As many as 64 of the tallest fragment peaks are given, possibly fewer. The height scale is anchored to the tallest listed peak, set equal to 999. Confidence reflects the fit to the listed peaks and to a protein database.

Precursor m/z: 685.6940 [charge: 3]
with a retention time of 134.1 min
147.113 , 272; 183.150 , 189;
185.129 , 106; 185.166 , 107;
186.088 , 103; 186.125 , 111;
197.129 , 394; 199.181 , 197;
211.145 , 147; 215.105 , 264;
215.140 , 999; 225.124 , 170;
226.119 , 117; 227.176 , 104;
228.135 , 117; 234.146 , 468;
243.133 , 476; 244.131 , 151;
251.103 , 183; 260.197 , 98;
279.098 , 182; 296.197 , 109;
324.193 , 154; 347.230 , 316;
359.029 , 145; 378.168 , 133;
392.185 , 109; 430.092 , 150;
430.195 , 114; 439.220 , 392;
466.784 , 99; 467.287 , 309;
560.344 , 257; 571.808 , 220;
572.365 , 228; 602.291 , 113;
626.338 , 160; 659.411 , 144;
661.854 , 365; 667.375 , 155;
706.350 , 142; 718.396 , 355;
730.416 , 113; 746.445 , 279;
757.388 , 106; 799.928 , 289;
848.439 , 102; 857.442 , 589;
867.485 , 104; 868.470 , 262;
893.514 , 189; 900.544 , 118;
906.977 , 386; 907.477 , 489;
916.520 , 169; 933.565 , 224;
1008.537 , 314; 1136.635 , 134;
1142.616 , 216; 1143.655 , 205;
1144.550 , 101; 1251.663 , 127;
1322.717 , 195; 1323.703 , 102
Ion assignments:
| m/z | ion |
|---|---|
| 147.113 | y1 +K |
| 234.146 | y2 +S |
| 347.230 | y3 +I |
| 560.344 | y5 +NV |
| 659.411 | y6 +V |
| 746.445 | y7 +S |
| 893.514 | y8 +F |
| 1008.537 | y9 +D |
| 1136.635 | y10 +K |
| 1251.663 | y11 +D |
| 626.338 | y11++ |
| 661.854 | y12++ +A |
| 718.396 | y13++ +L |
| 799.928 | y14++ +Y |
| 857.442 | y15++ +D |
| 906.977 | y16++ +V |
| 243.133 | b2 +EL |
| 848.439 | y15-H2O++ |
| 225.124 | b2-H2O |
| 324.193 | b3-H2O |
| 439.220 | b4-H2O |
| 602.291 | b5-H2O |
| 1144.550 | b10-H2O |
| 215.140 | a2 |
| 185.129 | internal LA |
| 215.105 | internal VD |
| 244.131 | internal DK |
| 251.103 | internal DY-CO |
| 279.098 | internal DY |
| 378.168 | internal VDY |
| 392.185 | internal DYL |
| 430.195 | internal ADKD |
| 907.477 | y16++ 13C |
Proposed sequence: ELVDYLADKDFSVNVISK (confident)
Modified residues: none; Theoretical neutral mass: 2054.0572 Da; Explained intensity: 64%; Bond coverage: 15 of 17; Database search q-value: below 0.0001; Observed mass: 2054.060 Da; Order not fixed by the main ion series: E1-L2, N14-V15

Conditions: The biological source of the sample is Staphylococcus aureus. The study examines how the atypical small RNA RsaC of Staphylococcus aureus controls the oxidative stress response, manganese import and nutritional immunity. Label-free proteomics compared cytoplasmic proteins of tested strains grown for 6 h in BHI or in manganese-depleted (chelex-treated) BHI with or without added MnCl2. Conditions of this sample: material: cytoplasmic proteins; method: label-free nanoLC-MS/MS. Proteolysis: trypsin.